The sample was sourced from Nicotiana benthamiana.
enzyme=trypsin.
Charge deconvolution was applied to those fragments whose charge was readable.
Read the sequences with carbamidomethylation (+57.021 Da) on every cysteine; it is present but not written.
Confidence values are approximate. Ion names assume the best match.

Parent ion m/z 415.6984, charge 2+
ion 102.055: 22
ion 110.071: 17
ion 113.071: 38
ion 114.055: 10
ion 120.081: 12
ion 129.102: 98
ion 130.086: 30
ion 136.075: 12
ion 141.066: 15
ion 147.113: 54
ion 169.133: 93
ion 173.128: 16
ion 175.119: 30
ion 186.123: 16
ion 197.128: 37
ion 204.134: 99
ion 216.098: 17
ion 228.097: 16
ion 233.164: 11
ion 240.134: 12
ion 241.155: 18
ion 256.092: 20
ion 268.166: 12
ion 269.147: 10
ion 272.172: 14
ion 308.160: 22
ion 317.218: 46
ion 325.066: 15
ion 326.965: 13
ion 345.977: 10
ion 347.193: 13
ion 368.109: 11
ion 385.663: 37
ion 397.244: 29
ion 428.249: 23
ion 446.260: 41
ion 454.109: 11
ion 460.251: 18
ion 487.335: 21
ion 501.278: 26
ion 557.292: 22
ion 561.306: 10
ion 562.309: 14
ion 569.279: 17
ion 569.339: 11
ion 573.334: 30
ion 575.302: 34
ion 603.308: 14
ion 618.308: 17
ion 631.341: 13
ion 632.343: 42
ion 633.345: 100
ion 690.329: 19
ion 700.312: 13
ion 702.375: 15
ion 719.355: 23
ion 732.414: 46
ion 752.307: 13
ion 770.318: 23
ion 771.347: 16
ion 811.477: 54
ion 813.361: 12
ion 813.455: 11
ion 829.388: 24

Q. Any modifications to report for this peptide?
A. Yes, the following: an acetaldehyde adduct on the N-terminus.

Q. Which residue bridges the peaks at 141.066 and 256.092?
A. The spacing comes out at 115.026. That corresponds to aspartate (D), residue mass 115.027.

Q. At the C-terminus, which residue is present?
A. K, that is, lysine.

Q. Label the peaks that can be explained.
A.
102.055 imm E
113.071 a1
129.102 y1-H2O
130.086 y1-NH3
141.066 b1
147.113 y1
186.123 y2-H2O
204.134 y2
228.097 a2
256.092 b2
317.218 y3
368.109 b3-NH3
428.249 y4-H2O
446.260 y4
557.292 y5-H2O
575.302 y5
690.329 y6

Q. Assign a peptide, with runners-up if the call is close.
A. (+26)-NDEELGK, probability 0.85

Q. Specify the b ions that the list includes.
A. b1 and b2.

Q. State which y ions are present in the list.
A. y1, y2, y3, y4, y5 and y6.

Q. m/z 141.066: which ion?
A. Identity of m/z 141.066: b1 - the first residue (N), charge 1+.